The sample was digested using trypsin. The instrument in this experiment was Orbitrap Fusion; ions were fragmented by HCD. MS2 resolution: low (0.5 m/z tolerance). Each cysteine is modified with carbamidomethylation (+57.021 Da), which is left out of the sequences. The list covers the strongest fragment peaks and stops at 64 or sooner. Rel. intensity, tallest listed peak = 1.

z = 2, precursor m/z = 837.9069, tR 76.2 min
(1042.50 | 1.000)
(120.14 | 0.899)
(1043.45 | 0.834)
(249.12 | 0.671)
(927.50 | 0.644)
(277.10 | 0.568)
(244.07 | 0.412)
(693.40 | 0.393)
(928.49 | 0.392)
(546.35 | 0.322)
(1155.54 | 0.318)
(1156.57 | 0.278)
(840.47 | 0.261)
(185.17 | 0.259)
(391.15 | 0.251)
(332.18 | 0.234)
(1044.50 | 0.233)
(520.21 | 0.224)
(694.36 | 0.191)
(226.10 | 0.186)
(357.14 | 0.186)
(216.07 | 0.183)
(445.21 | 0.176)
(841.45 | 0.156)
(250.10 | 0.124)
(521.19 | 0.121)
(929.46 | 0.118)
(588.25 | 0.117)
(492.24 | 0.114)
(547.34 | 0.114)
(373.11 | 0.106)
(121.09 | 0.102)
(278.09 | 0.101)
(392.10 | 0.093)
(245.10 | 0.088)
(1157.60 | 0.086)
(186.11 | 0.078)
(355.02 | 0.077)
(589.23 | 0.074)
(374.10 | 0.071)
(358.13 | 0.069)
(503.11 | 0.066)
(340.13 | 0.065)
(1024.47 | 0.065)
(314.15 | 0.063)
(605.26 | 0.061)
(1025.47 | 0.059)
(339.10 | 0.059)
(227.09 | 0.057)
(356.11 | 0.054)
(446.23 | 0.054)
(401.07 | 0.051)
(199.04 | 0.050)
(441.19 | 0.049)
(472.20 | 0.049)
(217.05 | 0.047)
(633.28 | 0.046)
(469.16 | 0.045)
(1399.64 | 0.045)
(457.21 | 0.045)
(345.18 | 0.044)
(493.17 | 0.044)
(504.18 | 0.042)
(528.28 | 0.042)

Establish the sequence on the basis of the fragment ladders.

Precursor (2+) at m/z 837.9069: neutral mass 1673.799 Da.

y series, read from the C-terminus, beginning at water plus a proton (19.018):
y ion 185.17: +166.15 = an unresolved gap
y ion 332.18: +147.01 = F
y ion 445.21: +113.03 = L/I
y ion 546.35: +101.14 = T
y ion 693.40: +147.05 = F
y ion 840.47: +147.07 = F
y ion 927.50: +87.03 = S
y ion 1042.50: +115.00 = D
y ion 1155.54: +113.04 = L/I
MH+ - last y ion: 519.27 = an unresolved gap

With a proton (1.007) as the starting point, the b ladder from the N-terminus reads:
b2 277.10: +276.09 = a gap consistent with E + F, or E + M(+15.99), or L/I + Y
b3 391.15: +114.05 = N
b4 520.21: +129.06 = E
b5 633.28: +113.07 = L/I

Putting the steps together: [gap 276.09]NELDSFFTLF[gap 166.15]. This is not a full sequence. Read L as L or I.

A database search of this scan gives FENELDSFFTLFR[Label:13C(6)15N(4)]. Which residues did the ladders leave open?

276.09 = FE (calculated 276.111)
166.15 = R[Label:13C(6)15N(4)] (calculated 166.109)
Total: 1673.796 Da calculated, 1673.799 Da from the precursor.

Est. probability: 0.99
Assigned peaks:
185.17 y1
249.12 a2
277.10 b2
314.15 y2-H2O
332.18 y2
373.11 b3-H2O
391.15 b3
392.10 b3 isotope
445.21 y3
446.23 y3 isotope
492.24 a4
503.11 b4-NH3
520.21 b4
528.28 y4-H2O
546.35 y4
547.34 y4 isotope
605.26 a5
633.28 b5
693.40 y5
694.36 y5 isotope
840.47 y6
841.45 y6 isotope
927.50 y7
928.49 y7 isotope
1024.47 y8-H2O
1042.50 y8
1043.45 y8 isotope
1155.54 y9
1156.57 y9 isotope